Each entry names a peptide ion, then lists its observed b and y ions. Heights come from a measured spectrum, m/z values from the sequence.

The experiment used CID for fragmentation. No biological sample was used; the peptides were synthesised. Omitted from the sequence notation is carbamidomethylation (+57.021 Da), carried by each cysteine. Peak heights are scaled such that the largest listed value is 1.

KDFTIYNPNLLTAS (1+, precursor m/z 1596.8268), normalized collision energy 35
- 492.245;0.01 = b4
- 504.303;0.02 = y5
- 605.329;0.04 = b5
- 618.346;0.01 = y6
- 715.398;0.13 = y7
- 768.393;0.11 = b6
- 829.441;0.07 = y8
- 882.436;0.29 = b7
- 979.488;0.04 = b8
- 992.505;0.03 = y9
- 1093.531;0.09 = b9
- 1105.589;0.01 = y10
- 1206.615;0.35 = b10
- 1206.636;0.35 = y11
- 1319.699;0.75 = b11
- 1353.705;0.02 = y12
- 1420.747;0.40 = b12
- 1468.732;0.01 = y13
- 1491.784;1.00 = b13

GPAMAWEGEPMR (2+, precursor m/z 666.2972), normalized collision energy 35
- 226.119;0.06 = b3
- 306.159;0.01 = y2
- 357.159;0.08 = b4
- 359.663;0.01 = y6++
- 403.212;0.60 = y3
- 428.196;0.21 = b5
- 452.703;0.01 = y7++
- 488.221;0.01 = y8++
- 532.255;0.12 = y4
- 553.742;0.04 = y9++
- 589.260;0.64 = y10++
- 589.276;0.64 = y5
- 614.276;0.28 = b6
- 637.786;0.04 = y11++
- 718.319;0.53 = y6
- 743.318;0.31 = b7
- 800.340;0.07 = b8
- 904.398;1.00 = y7
- 929.382;0.40 = b9
- 975.435;0.70 = y8
- 1026.435;0.01 = b10
- 1106.476;0.20 = y9
- 1157.475;0.06 = b11
- 1177.513;0.08 = y10

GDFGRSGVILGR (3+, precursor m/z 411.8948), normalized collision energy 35
- 173.056;0.16 = b2
- 173.116;0.16 = y3++
- 175.119;0.09 = y1
- 229.658;0.35 = y4++
- 232.140;0.40 = y2
- 267.127;0.02 = b5++
- 279.192;0.08 = y5++
- 310.643;0.04 = b6++
- 320.124;0.09 = b3
- 339.154;0.09 = b7++
- 345.224;0.59 = y3
- 351.219;0.06 = y7++
- 377.146;0.03 = b4
- 388.688;0.71 = b8++
- 429.269;0.04 = y8++
- 445.230;0.51 = b9++
- 458.309;1.00 = y4
- 501.772;0.51 = b10++
- 530.283;0.05 = b11++
- 531.314;0.78 = y10++
- 533.247;0.03 = b5
- 557.377;0.03 = y5
- 588.828;0.01 = y11++
- 614.398;0.01 = y6
- 620.279;0.05 = b6
- 677.300;0.08 = b7
- 701.430;0.01 = y7
- 776.369;0.19 = b8
- 857.532;0.01 = y8
- 889.453;0.03 = b9

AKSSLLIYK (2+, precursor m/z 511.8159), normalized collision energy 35
- 147.113;0.01 = y1
- 200.139;0.13 = b2
- 244.147;0.01 = b5++
- 287.171;0.02 = b3
- 310.176;0.17 = y2
- 325.218;0.01 = y5++
- 357.231;0.01 = b7++
- 368.734;0.01 = y6++
- 374.203;0.01 = b4
- 412.250;0.02 = y7++
- 423.260;0.08 = y3
- 438.763;0.02 = b8++
- 476.297;0.15 = y8++
- 487.287;0.05 = b5
- 536.344;0.08 = y4
- 600.372;0.06 = b6
- 649.428;0.05 = y5
- 713.456;0.18 = b7
- 736.460;0.16 = y6
- 823.492;1.00 = y7
- 876.519;0.11 = b8
- 951.587;0.01 = y8

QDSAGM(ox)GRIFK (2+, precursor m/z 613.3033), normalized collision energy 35
- 244.093;0.07 = b2
- 294.181;0.07 = y2
- 331.125;0.03 = b3
- 384.215;0.04 = y6++
- 402.162;0.02 = b4
- 407.265;0.04 = y3
- 410.174;0.01 = b8++
- 412.726;0.04 = y7++
- 459.183;0.01 = b5
- 491.761;1.00 = y9++
- 540.251;0.43 = b10++
- 549.274;0.11 = y10++
- 563.366;0.13 = y4
- 606.219;0.05 = b6
- 620.388;0.08 = y5
- 663.240;0.01 = b7
- 767.423;0.07 = y6
- 819.341;0.03 = b8
- 824.445;0.13 = y7
- 895.482;0.06 = y8
- 932.425;0.08 = b9
- 982.514;0.17 = y9
- 1079.494;0.15 = b10
- 1097.541;0.04 = y10